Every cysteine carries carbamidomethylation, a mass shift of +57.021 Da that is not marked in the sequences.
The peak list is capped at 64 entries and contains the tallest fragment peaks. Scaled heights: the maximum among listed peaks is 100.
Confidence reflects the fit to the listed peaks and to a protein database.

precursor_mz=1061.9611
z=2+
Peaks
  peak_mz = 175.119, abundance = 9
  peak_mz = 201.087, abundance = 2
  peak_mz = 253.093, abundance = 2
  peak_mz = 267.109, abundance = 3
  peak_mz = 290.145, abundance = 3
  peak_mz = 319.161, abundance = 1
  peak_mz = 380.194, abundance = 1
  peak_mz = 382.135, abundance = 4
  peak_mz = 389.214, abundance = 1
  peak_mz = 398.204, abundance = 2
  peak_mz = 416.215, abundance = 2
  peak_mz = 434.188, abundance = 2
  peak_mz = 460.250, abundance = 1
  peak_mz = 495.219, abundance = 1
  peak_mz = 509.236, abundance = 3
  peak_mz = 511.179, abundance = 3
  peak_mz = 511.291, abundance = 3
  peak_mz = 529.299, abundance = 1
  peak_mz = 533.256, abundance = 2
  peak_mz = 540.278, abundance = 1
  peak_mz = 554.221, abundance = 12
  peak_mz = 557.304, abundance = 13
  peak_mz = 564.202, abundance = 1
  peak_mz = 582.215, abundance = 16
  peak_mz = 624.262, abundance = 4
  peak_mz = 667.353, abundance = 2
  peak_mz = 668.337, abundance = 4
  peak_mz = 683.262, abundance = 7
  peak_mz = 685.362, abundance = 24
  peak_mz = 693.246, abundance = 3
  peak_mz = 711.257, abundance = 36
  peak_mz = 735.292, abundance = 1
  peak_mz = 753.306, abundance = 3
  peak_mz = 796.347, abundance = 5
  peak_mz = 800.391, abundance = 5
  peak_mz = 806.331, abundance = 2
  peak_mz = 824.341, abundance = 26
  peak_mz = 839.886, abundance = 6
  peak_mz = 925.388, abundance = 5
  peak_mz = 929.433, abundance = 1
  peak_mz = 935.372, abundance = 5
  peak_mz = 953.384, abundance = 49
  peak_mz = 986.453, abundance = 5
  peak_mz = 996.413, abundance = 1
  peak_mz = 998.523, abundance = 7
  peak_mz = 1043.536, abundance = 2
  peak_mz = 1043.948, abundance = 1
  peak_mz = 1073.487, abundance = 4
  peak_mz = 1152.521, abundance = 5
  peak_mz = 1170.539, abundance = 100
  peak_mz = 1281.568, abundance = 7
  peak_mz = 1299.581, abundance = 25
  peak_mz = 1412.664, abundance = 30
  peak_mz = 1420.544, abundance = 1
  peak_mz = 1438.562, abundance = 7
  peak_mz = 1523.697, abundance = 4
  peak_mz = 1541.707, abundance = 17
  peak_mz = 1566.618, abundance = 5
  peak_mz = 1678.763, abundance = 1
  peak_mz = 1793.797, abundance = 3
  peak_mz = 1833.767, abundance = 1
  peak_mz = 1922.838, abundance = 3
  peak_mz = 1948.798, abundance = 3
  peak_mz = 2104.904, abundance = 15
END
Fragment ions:
175.119 → y1
290.145 → y2
389.214 → y3
460.250 → y4
557.304 → y5
685.362 → y6
800.391 → y7
929.433 → y8
986.453 → y9
1073.487 → y10
1170.539 → y11
1299.581 → y12
1412.664 → y13
1541.707 → y14
1678.763 → y15
839.886 → y15++
1793.797 → y16
1922.838 → y17
201.087 → b2
582.215 → b5
711.257 → b6
824.341 → b7
953.384 → b8
1438.562 → b13
1566.618 → b14
1833.767 → b17
1948.798 → b18
540.278 → y5-NH3
667.353 → y6-H2O
668.337 → y6-NH3
1152.521 → y11-H2O
1281.568 → y12-H2O
1523.697 → y14-H2O
564.202 → b5-H2O
693.246 → b6-H2O
806.331 → b7-H2O
935.372 → b8-H2O
1420.544 → b13-H2O
554.221 → a5
683.262 → a6
796.347 → a7
925.388 → a8
253.093 → DH internal
267.109 → HE internal
380.194 → HEL internal
382.135 → EDH internal
495.219 → DHEL internal
509.236 → HELE internal
511.179 → EEDH internal
Possible identities:
1) AEEDHELEPSGEDQPAVDR [very high]
PTMs: none | Chemical formula: C86H131N25O38 | Error: -0.5 ppm | Share of listed intensity explained: 91% | Protein match: DUF2795 domain-containing protein (SRIMR7_36680, A0ABY3ZBM1) | Residues: 32-50 | Protein's organism: Streptomyces rimosus | Precursor neutral mass: 2121.908 Da | Order not shown by the fragments: A1-E2

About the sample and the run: The sample is from Streptomyces rimosus subsp. rimosus. The sample: material: cells. The protease here was trypsin. Note that the instrument was Q Exactive HF. Multiply charged fragments may be listed at their singly charged m/z, since the data were charge-deconvoluted.